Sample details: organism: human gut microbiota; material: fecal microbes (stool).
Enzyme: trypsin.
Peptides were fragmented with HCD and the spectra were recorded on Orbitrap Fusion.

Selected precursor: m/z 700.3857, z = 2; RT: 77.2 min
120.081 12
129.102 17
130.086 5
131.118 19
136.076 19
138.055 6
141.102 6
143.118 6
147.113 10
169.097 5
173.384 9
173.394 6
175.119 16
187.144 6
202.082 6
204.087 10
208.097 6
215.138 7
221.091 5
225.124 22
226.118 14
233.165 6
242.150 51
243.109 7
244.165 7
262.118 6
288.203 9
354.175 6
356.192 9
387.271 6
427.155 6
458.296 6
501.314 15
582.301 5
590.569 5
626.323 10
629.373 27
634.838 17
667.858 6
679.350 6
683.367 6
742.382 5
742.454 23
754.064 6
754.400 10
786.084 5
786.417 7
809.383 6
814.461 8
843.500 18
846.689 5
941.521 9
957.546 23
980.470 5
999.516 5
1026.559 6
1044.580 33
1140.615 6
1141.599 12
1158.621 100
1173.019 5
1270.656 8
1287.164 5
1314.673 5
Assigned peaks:
* 175.119 = y1
* 288.203 = y2
* 387.271 = y3
* 501.314 = y4
* 629.373 = y5
* 742.454 = y6
* 843.500 = y7
* 957.546 = y8
* 1044.580 = y9
* 1158.621 = y10
* 242.150 = b2
* 356.192 = b3
* 1026.559 = y9-H2O
* 1140.615 = y10-H2O
* 1141.599 = y10-NH3
* 634.838 = y11-H2O²⁺
* 225.124 = b2-NH3
* 187.144 = internal TL-CO
* 202.082 = internal NS
* 215.138 = internal TL
* 243.109 = internal QN
Peptide candidates: {"IQNSNTLQNVLR": "99%"}
Theoretical neutral mass: 1398.7579 Da | Error: -0.8 ppm | Matched intensity: 56% | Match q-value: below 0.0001 | Neutral mass: 1398.757 Da